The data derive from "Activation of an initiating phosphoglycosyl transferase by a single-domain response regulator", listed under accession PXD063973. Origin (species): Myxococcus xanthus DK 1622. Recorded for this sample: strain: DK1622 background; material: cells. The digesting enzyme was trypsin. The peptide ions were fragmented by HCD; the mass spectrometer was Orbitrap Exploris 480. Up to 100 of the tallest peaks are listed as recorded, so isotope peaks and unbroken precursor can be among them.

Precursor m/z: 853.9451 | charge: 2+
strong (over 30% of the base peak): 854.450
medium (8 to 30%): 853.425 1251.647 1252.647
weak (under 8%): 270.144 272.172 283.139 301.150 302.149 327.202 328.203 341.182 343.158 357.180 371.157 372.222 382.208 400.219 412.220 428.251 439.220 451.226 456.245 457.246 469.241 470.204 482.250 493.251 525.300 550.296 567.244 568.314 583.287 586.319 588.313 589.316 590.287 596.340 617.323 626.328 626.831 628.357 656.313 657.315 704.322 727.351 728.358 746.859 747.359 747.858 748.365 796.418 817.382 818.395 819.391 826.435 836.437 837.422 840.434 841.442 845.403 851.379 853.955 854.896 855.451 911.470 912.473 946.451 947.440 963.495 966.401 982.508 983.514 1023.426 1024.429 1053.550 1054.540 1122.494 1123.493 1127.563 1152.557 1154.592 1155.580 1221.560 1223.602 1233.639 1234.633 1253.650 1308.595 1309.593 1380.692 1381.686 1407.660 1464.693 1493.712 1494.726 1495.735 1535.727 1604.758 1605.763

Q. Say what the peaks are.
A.
y4+	493.251
y5+ +Y	656.313
y6+ +A	727.351
y7+ +L	840.434
y8+ +A	911.470
y9+ +A	982.508
y10+ +A	1053.550
y11+ +T	1154.592
y12+ +P	1251.647
y12++	626.328
y13+ +E	1380.692
y14+ +N	1494.726
b3+ +IVN	327.202
b4+ +E	456.245
b8+	796.418
y12-H2O+	1233.639
y12-H2O++	617.323
b4-NH3+	439.220
a4+	428.251
internal-PTA	270.144
internal-PTAA	341.182
internal-VNE	343.158
internal-PTAAA	412.220
internal-PTAAAL	525.300
b3+ iso1	328.203
b4+ iso1	457.246
y12++ iso1	626.831
y5+ iso1	657.315
y6+ iso1	728.358
y7+ iso1	841.442
y8+ iso1	912.473
y9+ iso1	983.514
y12-H2O+ iso1	1234.633
y12+ iso1	1252.647
y12+ iso2	1253.650
y13+ iso1	1381.686
y14+ iso1	1495.735

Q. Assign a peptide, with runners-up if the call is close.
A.
#1 IVNEPTAAALAYGFNR [99%]